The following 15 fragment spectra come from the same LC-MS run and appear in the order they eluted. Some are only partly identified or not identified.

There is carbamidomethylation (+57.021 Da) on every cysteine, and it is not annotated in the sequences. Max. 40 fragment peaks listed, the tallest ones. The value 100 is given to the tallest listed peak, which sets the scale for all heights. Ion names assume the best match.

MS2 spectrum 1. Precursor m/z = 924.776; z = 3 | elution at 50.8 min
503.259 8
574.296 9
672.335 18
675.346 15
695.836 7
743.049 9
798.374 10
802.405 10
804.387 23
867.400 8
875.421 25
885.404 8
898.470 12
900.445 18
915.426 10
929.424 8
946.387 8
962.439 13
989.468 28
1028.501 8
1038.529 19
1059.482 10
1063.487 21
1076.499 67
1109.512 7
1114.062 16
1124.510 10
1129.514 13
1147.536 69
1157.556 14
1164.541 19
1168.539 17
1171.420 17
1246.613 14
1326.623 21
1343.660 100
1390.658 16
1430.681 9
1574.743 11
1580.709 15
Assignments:
- 675.346: y_8
- 804.387: y_9 +E
- 875.421: y_10 +A
- 989.468: y_11 +N
- 1076.499: y_12 +S
- 1147.536: y_13 +A
- 1246.613: y_14 +V
- 1343.660: y_15 +P
- 672.335: y_15^2+
- 1430.681: y_16 +S
- 1574.743: y_18 +GS
- 1059.482: y_12-NH3
- 1326.623: y_15-NH3
Proposed sequence: IEPAANAASSGASAGSSPVASNAENSAGGAAK (prob. 90%)
Molecular formula: C111H182N36O47
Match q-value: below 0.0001
Species: Toxoplasma gondii
Neutral mass: 2771.306 Da

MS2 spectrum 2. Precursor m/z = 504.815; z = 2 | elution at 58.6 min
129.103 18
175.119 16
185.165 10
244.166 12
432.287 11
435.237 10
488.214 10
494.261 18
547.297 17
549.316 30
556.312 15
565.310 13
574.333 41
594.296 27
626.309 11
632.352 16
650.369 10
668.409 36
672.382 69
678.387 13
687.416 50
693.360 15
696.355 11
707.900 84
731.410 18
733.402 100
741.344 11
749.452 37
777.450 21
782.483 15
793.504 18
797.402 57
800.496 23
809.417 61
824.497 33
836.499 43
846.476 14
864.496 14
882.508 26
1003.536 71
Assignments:
- 432.287: y_4
- 668.409: y_6 +HV
- 824.497: y_8 +GV
- 678.387: b_7
- 129.103: y_1-H2O
- 731.410: b_8-H2O
Proposed sequence: ALGVHVTAIK (prob. 90%)
Molecular formula: C46H81N13O12
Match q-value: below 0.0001
Species: Toxoplasma gondii
Neutral mass: 1007.615 Da

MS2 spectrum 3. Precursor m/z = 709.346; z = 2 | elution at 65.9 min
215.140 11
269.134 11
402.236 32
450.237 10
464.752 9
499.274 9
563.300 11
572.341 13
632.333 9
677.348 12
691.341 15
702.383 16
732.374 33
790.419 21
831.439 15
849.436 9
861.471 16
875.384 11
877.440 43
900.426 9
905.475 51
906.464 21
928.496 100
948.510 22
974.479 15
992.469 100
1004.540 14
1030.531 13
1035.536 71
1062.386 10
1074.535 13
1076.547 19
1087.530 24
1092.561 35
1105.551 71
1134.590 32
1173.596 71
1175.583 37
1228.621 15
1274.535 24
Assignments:
- 402.236: y_4
- 572.341: y_6 +GL
- 732.374: y_7 +C
- 831.439: y_8 +V
- 928.496: y_9 +P
- 464.752: y_9^2+
- 215.140: a_2
Proposed sequence: ELSCPVCGLPSAK (prob. 90%)
Molecular formula: C59H100N16O20S2
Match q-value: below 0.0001
Species: Toxoplasma gondii
Neutral mass: 1416.677 Da
Another precursor seems to contribute: GPQVSSALNLDTSK (2+), giving y_6 677.348, y_8 861.471, y_9 948.510, y_10 1035.536

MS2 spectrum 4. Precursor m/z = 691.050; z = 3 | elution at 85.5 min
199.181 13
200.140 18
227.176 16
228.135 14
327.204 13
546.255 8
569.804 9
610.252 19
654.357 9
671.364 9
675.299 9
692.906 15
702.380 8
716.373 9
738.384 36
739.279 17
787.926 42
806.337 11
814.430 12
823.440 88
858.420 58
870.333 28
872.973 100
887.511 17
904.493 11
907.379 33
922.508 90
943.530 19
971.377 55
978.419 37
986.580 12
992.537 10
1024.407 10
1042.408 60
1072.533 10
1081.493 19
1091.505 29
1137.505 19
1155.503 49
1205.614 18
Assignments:
- 858.420: y_8
- 1205.614: y_11 +PHI
- 738.384: y_14^2+ +GGR
- 787.926: y_15^2+ +V
- 823.440: y_16^2+ +A
- 872.973: y_17^2+ +V
- 922.508: y_18^2+ +V
- 228.135: b_2 +NI
- 327.204: b_3 +V
- 814.430: y_16-H2O^2+
- 200.140: a_2
Proposed sequence: NIVVAVGGRPHIPEEVEGAK (prob. 90%)
Molecular formula: C91H151N27O28
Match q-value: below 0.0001
Species: Toxoplasma gondii
Neutral mass: 2070.128 Da

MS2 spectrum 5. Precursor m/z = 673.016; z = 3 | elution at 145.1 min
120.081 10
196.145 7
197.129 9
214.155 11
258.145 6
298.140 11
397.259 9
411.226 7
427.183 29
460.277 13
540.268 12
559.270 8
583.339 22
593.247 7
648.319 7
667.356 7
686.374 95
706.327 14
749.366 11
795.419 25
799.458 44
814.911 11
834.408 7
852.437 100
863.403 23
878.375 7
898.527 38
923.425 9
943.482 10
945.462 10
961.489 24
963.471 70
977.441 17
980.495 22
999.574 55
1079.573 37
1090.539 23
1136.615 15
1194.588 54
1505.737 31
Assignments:
- 460.277: y_4
- 686.374: y_6 +PE
- 799.458: y_7 +L
- 898.527: y_8 +V
- 999.574: y_9 +T
- 814.911: b_14^2+
- 258.145: y_2-H2O
- 667.356: y_12-H2O^2+
- 648.319: b_5-H2O
- 749.366: b_6-H2O
- 863.403: b_7-H2O
- 214.155: a_2
- 298.140: internal PEA
- 411.226: internal LPEA
- 540.268: internal PEALE
- 120.081: imm F
Proposed sequence: QIFNYTNHTVLPEALEK (prob. 90%)
Molecular formula: C92H141N23O28
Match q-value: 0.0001
Species: Toxoplasma gondii
Neutral mass: 2016.026 Da
Another precursor seems to contribute: VDINAPDVDVQGPDWHLK (3+), giving y_3 397.259, y_4 583.339, y_6 795.419, y_7 852.437, y_8 980.495, y_9 1079.573, y_10 1194.588, y_13 1505.737

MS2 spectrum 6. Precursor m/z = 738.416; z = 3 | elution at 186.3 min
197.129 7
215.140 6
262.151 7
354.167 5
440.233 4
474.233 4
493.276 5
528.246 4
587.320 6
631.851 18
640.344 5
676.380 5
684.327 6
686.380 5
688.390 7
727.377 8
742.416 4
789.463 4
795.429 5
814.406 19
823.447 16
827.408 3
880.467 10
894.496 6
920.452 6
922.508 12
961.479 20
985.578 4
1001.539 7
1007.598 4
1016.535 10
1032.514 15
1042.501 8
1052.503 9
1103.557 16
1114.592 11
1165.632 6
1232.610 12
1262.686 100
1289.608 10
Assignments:
- 262.151: y_2 +SR
- 474.233: y_4 +PD
- 587.320: y_5 +L
- 686.380: y_6 +V
- 823.447: y_7 +H
- 922.508: y_8 +V
- 1165.632: y_11 +GSV
- 1262.686: y_12 +P
- 631.851: y_12^2+
- 688.390: y_13^2+ +L
- 197.129: internal VP
Proposed sequence: LASAEAVPVLPGSVVHVLPDSR (prob. 90%)
Molecular formula: C99H165N27O30
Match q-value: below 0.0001
Species: Toxoplasma gondii
Neutral mass: 2212.226 Da

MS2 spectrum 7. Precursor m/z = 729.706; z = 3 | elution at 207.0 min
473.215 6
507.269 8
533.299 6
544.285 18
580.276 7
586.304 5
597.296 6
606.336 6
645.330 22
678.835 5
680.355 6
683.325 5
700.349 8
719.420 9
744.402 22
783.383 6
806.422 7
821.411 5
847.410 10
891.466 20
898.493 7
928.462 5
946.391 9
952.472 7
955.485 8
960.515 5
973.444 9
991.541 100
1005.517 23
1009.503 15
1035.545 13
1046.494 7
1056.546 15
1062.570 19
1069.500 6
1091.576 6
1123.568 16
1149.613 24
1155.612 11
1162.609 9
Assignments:
- 544.285: y_5
- 645.330: y_6 +T
- 744.402: y_7 +V
- 891.466: y_8 +F
- 1005.517: y_9 +N
- 597.296: b_6
- 1069.500: b_11
- 580.276: b_6-NH3
- 473.215: internal PGGFN
Proposed sequence: QSGNPLPGGFNLNFVTPSGQR (prob. 90%)
Molecular formula: C96H147N29O30
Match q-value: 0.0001
Species: Toxoplasma gondii
Neutral mass: 2186.096 Da

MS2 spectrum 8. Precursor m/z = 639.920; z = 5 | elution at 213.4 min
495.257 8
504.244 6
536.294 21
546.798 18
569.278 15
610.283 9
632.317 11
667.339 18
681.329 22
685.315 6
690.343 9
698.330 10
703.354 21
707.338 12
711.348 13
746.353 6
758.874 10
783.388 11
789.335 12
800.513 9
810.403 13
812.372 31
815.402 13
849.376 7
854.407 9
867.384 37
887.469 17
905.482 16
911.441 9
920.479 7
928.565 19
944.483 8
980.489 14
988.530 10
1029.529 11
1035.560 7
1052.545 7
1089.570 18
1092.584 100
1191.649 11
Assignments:
- 920.479: y_8
- 690.343: y_12^2+
- 758.874: y_13^2+ +H
- 815.402: y_14^2+ +L
- 1029.529: y_18^2+
- 536.294: b_4
- 667.339: b_5 +M
- 504.244: b_8^2+ +PDQ
- 681.329: y_12-H2O^2+
- 610.283: b_10-H2O^2+
Proposed sequence: RLEHMPDQMVSELLHTTAWHNNTLGHK (prob. 90%)
Molecular formula: C138H215N43O41S2
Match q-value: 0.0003
Species: Toxoplasma gondii
Neutral mass: 3194.564 Da

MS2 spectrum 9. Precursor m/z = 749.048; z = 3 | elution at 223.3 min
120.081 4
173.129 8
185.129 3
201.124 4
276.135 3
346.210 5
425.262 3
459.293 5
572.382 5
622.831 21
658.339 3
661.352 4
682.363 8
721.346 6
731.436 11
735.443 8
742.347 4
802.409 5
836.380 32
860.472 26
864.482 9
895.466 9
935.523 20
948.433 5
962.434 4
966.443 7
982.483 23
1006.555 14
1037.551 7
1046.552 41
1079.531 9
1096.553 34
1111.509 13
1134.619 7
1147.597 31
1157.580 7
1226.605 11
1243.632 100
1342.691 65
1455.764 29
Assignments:
- 346.210: y_3 +AQK
- 459.293: y_4 +I
- 572.382: y_5 +L
- 735.443: y_6 +Y
- 864.482: y_7 +E
- 935.523: y_8 +A
- 1006.555: y_9 +A
- 1134.619: y_10 +Q
- 836.380: b_7
- 1111.509: b_9 +FQ
- 622.831: y_11-H2O^2+
- 120.081: imm F
Proposed sequence: KQVSYDDFQQAAEYLIAQK (prob. 99%)
Molecular formula: C101H153N25O33
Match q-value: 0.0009
Species: Toxoplasma gondii
Neutral mass: 2244.122 Da
Another precursor seems to contribute: SLADAGFQIVFNSNVQELHR (3+), giving b_2 201.124, y_3 425.262, y_5 682.363, y_9 1096.553, y_11 1342.691

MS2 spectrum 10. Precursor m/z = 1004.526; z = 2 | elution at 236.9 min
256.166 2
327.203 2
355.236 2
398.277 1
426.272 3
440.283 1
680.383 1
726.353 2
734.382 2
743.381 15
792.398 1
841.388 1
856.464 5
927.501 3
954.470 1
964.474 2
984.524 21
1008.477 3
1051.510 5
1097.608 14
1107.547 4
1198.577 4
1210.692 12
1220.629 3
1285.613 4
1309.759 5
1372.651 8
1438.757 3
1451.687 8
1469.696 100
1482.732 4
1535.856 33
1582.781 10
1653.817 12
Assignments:
- 734.382: y_6
- 964.474: y_8 +TE
- 1051.510: y_9 +S
- 1198.577: y_10 +F
- 1285.613: y_11 +S
- 1372.651: y_12 +S
- 1469.696: y_13 +P
- 1582.781: y_14 +L
- 1653.817: y_15 +A
- 256.166: b_3 +ALA
- 355.236: b_4 +V
- 426.272: b_5 +A
- 1451.687: y_13-H2O
- 726.353: y_13-H2O^2+
- 398.277: a_5
Proposed sequence: ALAVALPSSFSTEEMSLVR (prob. 99%)
Molecular formula: C88H146N22O29S
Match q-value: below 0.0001
Species: Toxoplasma gondii
Neutral mass: 2007.037 Da

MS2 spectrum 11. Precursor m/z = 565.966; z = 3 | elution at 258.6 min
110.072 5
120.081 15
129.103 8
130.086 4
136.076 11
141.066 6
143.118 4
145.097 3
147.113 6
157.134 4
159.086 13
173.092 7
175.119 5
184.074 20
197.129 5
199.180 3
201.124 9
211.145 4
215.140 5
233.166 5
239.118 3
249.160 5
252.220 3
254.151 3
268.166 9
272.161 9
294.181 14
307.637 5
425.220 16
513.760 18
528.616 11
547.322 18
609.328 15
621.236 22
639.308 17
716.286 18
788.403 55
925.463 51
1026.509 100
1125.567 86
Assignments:
- 147.113: y_1 +K
- 294.181: y_2 +F
- 425.220: y_3 +M
- 788.403: y_6 +SLY
- 925.463: y_7 +H
- 1026.509: y_8 +T
- 513.760: y_8^2+
- 1125.567: y_9 +V
- 129.103: y_1-H2O
- 130.086: y_1-NH3
- 272.161: a_3
- 145.097: internal TA-CO
- 173.092: internal TA
- 197.129: internal IT-H2O
- 201.124: internal VT
- 215.140: internal IT
- 110.072: imm H
- 120.081: imm F
- 136.076: imm Y
Proposed sequence: ADITAVVTHSLYMFK (prob. 99%)
Molecular formula: C78H122N18O22S
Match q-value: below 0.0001
Neutral mass: 1694.876 Da

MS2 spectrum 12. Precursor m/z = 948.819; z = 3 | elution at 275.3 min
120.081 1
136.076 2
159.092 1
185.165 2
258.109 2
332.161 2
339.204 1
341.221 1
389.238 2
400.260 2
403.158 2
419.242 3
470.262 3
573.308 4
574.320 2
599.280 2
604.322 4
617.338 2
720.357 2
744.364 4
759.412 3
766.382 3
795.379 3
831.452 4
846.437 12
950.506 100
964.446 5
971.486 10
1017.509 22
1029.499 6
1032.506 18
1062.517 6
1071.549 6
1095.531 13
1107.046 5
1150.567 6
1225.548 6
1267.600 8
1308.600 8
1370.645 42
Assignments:
- 389.238: y_3 +LEK
- 574.320: y_5 +AN
- 759.412: y_7 +NA
- 846.437: y_8 +S
- 1032.506: y_9 +W
- 1370.645: y_12 +SNH
- 341.221: b_3 +IVQ
- 470.262: b_4 +E
- 1062.517: y_19-NH3^2+
- 185.165: a_2
- 136.076: imm Y
- 159.092: imm W
Proposed sequence: IVQEYASLGTWLISNHWSNAANLEK (prob. 90%)
Molecular formula: C129H194N34O39
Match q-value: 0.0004
Species: Toxoplasma gondii
Neutral mass: 2843.435 Da

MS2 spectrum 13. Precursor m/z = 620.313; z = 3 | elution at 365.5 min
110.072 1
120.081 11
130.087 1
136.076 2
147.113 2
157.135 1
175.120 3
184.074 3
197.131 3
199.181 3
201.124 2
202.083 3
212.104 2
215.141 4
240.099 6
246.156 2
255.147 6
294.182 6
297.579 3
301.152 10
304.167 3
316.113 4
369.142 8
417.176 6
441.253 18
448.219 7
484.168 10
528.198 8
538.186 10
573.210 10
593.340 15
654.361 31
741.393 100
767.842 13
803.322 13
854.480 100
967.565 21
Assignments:
- 147.113: y_1 +K
- 294.182: y_2 +F
- 441.253: y_3 +F
- 654.361: y_5 +NV
- 741.393: y_6 +S
- 854.480: y_7 +L
- 967.565: y_8 +L
- 573.210: b_5
- 130.087: y_1-NH3
- 240.099: b_2-H2O
- 369.142: b_3-H2O
- 484.168: b_4-H2O
- 803.322: b_7-H2O
- 184.074: internal SN-H2O
- 201.124: internal LS
- 202.083: internal SN
- 301.152: internal SNV
- 316.113: internal EDA
- 448.219: internal SNVF
- 120.081: imm F
Proposed sequence: EQEDAFTALLSNVFFK (prob. 99%)
Molecular formula: C86H127N19O27
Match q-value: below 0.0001
Species: Toxoplasma gondii
Neutral mass: 1857.917 Da

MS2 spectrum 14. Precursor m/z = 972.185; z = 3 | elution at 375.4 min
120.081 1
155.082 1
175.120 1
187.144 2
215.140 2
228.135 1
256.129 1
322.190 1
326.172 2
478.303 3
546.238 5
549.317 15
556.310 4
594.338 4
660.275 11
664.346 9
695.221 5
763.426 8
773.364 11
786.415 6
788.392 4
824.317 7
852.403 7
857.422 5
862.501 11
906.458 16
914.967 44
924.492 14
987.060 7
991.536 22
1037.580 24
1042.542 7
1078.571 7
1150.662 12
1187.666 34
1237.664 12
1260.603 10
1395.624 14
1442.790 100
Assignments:
- 478.303: y_4
- 763.426: y_7 +GDI
- 862.501: y_8 +V
- 991.536: y_9 +E
- 1187.666: y_11 +PV
- 594.338: y_11^2+
- 1442.790: y_14 +PGT
- 215.140: b_2 +TL
- 1260.603: b_11
- 187.144: a_2
- 155.082: internal PG
- 228.135: internal NL
- 256.129: internal PGT
- 326.172: internal PVE
- 546.238: internal PWFD
- 660.275: internal PWFDN
- 773.364: internal PWFDNL
- 120.081: imm F
Proposed sequence: TLADLSPWFDNLVPGTPVEVGDILFAK (prob. 90%)
Molecular formula: C137H208N30O40
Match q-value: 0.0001
Species: Toxoplasma gondii
Neutral mass: 2913.533 Da

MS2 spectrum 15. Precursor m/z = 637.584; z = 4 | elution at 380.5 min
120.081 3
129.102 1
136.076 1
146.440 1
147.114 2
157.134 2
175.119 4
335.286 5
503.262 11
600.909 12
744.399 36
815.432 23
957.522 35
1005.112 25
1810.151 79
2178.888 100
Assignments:
- 175.119: y_1 +R
- 503.262: y_4 +EAQ
- 744.399: y_7 +GAL
- 815.432: y_8 +A
- 957.522: y_10 +AA
- 120.081: imm F
Proposed sequence: TATAESFTQIAEQLVAAAGALEAQR (prob. 60%)
Neutral mass: 2546.307 Da

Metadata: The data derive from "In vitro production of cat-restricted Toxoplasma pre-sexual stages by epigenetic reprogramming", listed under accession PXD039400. Species listed for the study: Homo sapiens and Toxoplasma gondii RH. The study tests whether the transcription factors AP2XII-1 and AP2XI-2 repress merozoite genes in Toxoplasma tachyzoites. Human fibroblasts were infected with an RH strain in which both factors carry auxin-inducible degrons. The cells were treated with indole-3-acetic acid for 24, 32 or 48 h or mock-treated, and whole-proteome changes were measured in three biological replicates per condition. Infected human fibroblasts were lysed in cell lysis buffer. Proteins were stacked on a NuPAGE gel and digested in-gel with trypsin. NanoLC-MS/MS used a 200 cm µPAC column, a 360-min gradient and a Q Exactive HF. The sample: strain: RH AP2XII-1 mAID / AP2XI-2 mAID; material: infected human foreskin fibroblast cells; genotype: AP2XII-1 and AP2XI-2 conditional double knockdown (auxin-inducible degron); treatment: indole-3-acetic acid (AP2 depletion); time: 48 h; medium: DMEM with 10% fetal bovine serum. Proteins were proteolysed with trypsin. Mass spectrometer used: Q Exactive HF.